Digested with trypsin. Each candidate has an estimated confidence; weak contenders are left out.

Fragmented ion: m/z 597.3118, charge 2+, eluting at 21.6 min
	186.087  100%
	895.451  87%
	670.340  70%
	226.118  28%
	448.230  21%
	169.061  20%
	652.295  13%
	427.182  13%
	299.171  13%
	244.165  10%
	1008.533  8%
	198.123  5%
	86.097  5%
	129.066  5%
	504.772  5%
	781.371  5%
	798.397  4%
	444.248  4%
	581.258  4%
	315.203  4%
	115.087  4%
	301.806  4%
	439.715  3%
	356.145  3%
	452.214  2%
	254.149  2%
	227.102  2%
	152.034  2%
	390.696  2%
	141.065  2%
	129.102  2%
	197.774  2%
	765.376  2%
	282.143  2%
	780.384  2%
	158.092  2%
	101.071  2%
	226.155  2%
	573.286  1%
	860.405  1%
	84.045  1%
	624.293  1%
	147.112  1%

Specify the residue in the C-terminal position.
Lysine, written K.

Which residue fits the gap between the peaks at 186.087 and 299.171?
With a residue mass of 113.084, leucine or isoleucine (L/I) matches the gap of 113.084.

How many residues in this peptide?
11 residues in total.

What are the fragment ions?
147.112: y1, 244.165: y2, 315.203: y3, 444.248: y4, 573.286: y5, 670.340: y6, 798.397: y7, 895.451: y8, 448.230: y8 2+, 1008.533: y9, 504.772: y9 2+, 186.087: b2, 299.171: b3, 129.102: y1-H2O, 226.155: y2-H2O, 780.384: y7-H2O, 781.371: y7-NH3, 390.696: y7-H2O 2+, 439.715: y8-NH3 2+, 169.061: b2-NH3, 282.143: b3-NH3, 158.092: a2, 198.123: internal-PQ-CO, 226.118: internal-PQ, 227.102: internal-PE, 356.145: internal-PEE, 427.182: internal-PEEA, 452.214: internal-PQPE, 581.258: internal-PQPEE, 652.295: internal-PQPEEA, 84.045: imm E-H2O, 86.097: imm L/I, 101.071: imm Q

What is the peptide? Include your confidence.
GQLPQPEEAPK
Chance of being right: 0.99